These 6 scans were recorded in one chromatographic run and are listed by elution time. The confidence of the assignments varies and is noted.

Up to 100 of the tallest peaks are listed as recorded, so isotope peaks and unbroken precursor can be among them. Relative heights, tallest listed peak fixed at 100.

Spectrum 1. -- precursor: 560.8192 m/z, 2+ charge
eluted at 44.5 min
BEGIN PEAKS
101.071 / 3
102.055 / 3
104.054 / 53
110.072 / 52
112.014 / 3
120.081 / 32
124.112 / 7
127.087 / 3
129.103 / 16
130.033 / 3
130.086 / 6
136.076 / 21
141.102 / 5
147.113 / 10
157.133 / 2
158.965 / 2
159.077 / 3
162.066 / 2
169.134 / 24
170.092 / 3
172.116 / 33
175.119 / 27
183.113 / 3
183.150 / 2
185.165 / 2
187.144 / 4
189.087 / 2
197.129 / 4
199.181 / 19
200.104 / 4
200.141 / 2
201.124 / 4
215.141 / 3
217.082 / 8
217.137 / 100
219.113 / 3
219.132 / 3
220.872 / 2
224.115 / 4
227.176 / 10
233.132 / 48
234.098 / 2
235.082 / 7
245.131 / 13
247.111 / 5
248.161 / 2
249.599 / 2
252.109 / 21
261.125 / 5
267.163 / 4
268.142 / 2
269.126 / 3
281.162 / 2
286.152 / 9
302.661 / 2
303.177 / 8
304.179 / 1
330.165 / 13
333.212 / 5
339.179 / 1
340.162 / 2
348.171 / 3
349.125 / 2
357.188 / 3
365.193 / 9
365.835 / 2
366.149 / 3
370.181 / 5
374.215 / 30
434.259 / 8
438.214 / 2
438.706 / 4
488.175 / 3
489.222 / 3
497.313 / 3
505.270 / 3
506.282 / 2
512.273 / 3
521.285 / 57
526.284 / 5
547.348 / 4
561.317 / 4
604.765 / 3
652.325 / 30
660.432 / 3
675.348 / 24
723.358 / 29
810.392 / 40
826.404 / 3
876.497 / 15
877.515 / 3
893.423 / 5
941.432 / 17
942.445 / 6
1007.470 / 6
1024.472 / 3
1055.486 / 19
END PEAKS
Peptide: MLSEIITVSK (99%)
Bond coverage: 6 of 9 | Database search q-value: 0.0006
Fragment matches:
217.137: a(2)
104.054: Imm-M
129.103: y(1)-H2O
876.497: y(8)
245.131: b(2)
330.165: internal LSE
147.113: y(1)
434.259: y(4)
130.086: y(1)-NH3
333.212: y(3)
547.348: y(5)
660.432: y(6)
102.055: Imm-E
Another precursor seems to contribute: M[Oxidation]IINHNMSAMFAQR [z=3] - y(1) 175.119, b(2) 261.125, y(2) 303.177, y(3) 374.215, y(4) 521.285, y(5) 652.325, y(6) 723.358, y(7) 810.392, y(8) 941.432

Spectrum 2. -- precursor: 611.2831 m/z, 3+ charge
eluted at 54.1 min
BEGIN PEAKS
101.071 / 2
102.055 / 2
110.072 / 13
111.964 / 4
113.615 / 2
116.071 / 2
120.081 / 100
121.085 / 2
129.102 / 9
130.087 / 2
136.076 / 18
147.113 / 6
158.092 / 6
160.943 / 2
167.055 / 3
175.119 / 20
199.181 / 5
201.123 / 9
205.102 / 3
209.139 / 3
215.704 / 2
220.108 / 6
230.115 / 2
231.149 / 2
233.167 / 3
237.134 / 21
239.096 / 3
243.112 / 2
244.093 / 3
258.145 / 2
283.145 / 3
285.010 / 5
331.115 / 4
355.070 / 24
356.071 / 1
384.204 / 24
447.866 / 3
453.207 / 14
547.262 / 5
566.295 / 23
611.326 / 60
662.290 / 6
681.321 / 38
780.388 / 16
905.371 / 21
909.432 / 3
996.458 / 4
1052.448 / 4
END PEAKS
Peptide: VHFYDQDFVDIYDR (99%)
Bond coverage: 10 of 13 | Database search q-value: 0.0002
Fragment matches:
120.081: Imm-F
681.321: y(5)
384.204: b(3)
566.295: y(4)
237.134: b(2)
905.371: b(7)
175.119: y(1)
136.076: Imm-Y
780.388: y(6)
453.207: y(3)
110.072: Imm-H
158.092: y(1)-NH3
662.290: b(5)
547.262: b(4)
1052.448: b(8)
909.432: y(7)-H2O
209.139: a(2)
244.093: internal DQ
101.071: Imm-Q
121.085: Imm-F iso1

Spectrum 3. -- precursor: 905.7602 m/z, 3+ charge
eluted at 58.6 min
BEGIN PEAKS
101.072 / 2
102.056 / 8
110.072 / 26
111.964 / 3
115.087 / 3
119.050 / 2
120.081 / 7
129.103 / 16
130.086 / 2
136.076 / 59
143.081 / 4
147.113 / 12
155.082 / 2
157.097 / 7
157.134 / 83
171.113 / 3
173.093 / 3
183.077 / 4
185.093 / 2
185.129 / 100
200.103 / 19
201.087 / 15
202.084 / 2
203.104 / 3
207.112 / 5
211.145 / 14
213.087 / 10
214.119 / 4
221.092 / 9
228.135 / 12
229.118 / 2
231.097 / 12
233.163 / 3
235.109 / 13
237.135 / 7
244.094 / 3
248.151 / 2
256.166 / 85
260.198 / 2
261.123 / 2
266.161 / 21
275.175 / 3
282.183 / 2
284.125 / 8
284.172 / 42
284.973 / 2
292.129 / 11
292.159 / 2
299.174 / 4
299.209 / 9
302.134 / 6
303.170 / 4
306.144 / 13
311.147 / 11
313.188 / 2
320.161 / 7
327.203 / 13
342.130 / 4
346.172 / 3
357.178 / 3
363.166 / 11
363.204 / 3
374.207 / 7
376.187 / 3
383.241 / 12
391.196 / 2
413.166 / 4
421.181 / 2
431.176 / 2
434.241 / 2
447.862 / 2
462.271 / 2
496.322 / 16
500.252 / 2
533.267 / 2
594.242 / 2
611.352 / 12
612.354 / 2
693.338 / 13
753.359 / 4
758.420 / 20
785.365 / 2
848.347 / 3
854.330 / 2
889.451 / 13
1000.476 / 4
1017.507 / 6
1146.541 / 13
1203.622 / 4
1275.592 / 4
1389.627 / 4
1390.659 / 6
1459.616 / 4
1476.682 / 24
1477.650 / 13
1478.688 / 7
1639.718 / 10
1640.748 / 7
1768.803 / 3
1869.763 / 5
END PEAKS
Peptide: ALAAYGVAETEYSNEEQMFDLVHK (99%)
Bond coverage: 12 of 23 | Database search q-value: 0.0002
Fragment matches:
185.129: b(2)
256.166: b(3)
157.134: a(2)
136.076: Imm-Y
284.172: y(2)
110.072: Imm-H
1476.682: y(12)
266.161: y(2)-H2O
758.420: y(6)
129.103: y(1)-H2O
496.322: y(4)
201.087: internal AE
235.109: internal AY
327.203: b(4)
306.144: internal AAY
383.241: y(3)
231.097: internal ET
228.135: internal GVA
611.352: y(5)
147.113: y(1)
363.166: internal AAYG
292.129: internal AYG
213.087: internal ET-H2O
299.209: a(4)
221.092: internal YG
102.056: Imm-E
284.125: internal AET-H2O
157.097: internal GV
320.161: internal YGV
120.081: Imm-F
237.135: internal VH
302.134: internal AET
207.112: internal AY-CO
143.081: internal AA
183.077: internal AE-H2O
1275.592: y(10)
1768.803: y(14)
376.187: internal FDL
115.087: internal AA-CO
357.178: internal GVAE
203.104: internal ET-CO
173.093: internal AE-CO
171.113: internal VA
244.094: internal NE
431.176: internal AETE
612.354: y(5) iso1
391.196: internal AYGV
500.252: y(8)-H2O^2
130.086: y(1)-NH3
202.084: internal SN
101.072: Imm-Q
229.118: internal DL

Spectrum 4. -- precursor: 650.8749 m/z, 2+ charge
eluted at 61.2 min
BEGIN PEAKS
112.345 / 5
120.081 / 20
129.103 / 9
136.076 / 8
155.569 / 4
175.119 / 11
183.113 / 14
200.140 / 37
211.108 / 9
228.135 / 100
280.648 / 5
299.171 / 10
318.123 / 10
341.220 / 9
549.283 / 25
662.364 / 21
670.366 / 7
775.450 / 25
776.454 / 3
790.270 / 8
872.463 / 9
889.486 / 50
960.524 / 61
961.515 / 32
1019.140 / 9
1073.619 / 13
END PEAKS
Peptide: INIANLITLC[Carbamidomethyl]R (99%)
Bond coverage: 7 of 10 | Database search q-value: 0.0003
Fragment matches:
228.135: b(2)
960.524: y(8)
889.486: y(7)
200.140: a(2)
549.283: y(4)
775.450: y(6)
662.364: y(5)
1073.619: y(9)
175.119: y(1)
318.123: y(2)-NH3
299.171: internal NIA
872.463: y(7)-NH3
341.220: b(3)
211.108: b(2)-NH3
776.454: y(6) iso1

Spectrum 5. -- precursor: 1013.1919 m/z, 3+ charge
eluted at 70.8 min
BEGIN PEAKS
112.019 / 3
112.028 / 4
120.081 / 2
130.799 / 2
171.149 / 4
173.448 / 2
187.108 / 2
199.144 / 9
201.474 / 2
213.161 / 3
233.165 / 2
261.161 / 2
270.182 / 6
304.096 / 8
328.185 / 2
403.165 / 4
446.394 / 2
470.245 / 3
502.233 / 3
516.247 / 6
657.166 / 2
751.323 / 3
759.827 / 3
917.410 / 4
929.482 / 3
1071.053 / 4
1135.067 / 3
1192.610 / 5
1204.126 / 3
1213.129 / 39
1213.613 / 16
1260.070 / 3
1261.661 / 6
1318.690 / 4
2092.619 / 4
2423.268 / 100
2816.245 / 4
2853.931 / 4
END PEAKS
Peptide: GMDVLVPGLGEIIGGSEREENLEILQNR (60%); something unlisted (40%)
Fragment matches:
2423.268: y(22)
304.096: b(3)
516.247: b(5)
1261.661: y(23)^2
403.165: b(4)
213.161: internal VL
328.185: internal DVL

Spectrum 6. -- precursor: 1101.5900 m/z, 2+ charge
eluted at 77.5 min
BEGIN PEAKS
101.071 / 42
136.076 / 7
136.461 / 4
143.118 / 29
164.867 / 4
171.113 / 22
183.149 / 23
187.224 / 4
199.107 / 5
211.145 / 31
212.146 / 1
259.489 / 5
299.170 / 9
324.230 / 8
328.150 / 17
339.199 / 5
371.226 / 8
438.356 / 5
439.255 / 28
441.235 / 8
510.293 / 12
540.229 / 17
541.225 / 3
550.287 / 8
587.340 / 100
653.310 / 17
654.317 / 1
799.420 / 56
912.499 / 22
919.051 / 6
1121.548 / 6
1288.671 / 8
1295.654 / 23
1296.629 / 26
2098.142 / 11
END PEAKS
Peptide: GIQPLLDAVGYYLPDPTEIK (90%)
Bond coverage: 6 of 19 | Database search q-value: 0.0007
Fragment matches:
587.340: y(5)
799.420: y(7)
101.071: Imm-Q
211.145: internal PL
143.118: a(2)
439.255: internal PLLD
183.149: internal PL-CO
1295.654: y(11)
171.113: b(2)
912.499: y(8)
540.229: internal PDPTE
328.150: internal PTE
653.310: internal PDPTEI
510.293: internal PLLDA
299.170: b(3)
441.235: internal PTEI
324.230: internal PLL
371.226: y(3)-H2O
136.076: Imm-Y
199.107: internal PT
654.317: internal PDPTEI iso1
212.146: internal PL iso1

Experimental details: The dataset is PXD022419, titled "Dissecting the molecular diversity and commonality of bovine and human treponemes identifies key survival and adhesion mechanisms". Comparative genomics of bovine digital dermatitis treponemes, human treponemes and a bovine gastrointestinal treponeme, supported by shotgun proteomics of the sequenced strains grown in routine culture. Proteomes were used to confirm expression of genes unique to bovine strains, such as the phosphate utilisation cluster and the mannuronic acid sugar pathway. Sample conditions: organism: Treponema pedis; material: cell pellet. The peptides come from proteins digested with trypsin. The instrument used was Q Exactive.